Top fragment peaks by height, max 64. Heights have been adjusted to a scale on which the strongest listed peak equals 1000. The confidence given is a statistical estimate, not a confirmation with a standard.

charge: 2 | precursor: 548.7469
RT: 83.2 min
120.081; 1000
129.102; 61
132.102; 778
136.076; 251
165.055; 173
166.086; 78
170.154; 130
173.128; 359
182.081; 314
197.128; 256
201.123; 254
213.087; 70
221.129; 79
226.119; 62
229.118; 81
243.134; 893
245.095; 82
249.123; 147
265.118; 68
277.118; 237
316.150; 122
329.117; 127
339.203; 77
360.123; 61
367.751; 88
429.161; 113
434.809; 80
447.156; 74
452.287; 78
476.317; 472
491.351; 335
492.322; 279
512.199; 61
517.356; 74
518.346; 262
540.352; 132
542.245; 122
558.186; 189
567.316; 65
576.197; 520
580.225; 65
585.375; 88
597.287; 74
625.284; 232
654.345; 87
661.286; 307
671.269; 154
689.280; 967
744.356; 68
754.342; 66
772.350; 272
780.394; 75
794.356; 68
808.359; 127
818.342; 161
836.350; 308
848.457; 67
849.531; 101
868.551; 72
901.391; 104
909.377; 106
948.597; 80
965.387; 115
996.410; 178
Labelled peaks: 132.102: y1; 245.095: b2; 360.123: b3; 447.156: b4; 576.197: b5; 689.280: b6; 836.350: b7; 965.387: b8; 243.134: y2-H2O; 512.199: b5-CH4SO; 558.186: b5-H2O; 625.284: b6-CH4SO; 671.269: b6-H2O; 772.350: b7-CH4SO; 818.342: b7-H2O; 901.391: b8-CH4SO; 661.286: a6; 808.359: a7; 213.087: PD internal; 249.123: FE-CO internal; 277.118: FE internal; 429.161: PDSE internal; 542.245: PDSEL internal; 120.081: imm. F
First choice: M[+15.9949]PDSELFEL
Match confidence: 99%
PTMs: oxidation on M1
Calculated mass: 1095.4794 Da
Precursor mass error: -0.2 ppm
Explained intensity: 56%
Bonds covered: 7 of 8
Order taken from the database: M1-P2

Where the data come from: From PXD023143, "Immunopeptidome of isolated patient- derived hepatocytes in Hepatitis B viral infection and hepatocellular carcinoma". The material is from Homo sapiens. The sample: extract: HLA-I bound peptides (immunoprecipitation). Measurement was carried out with no protease digestion. Precursors were fragmented using HCD; instrument: Orbitrap Fusion Lumos.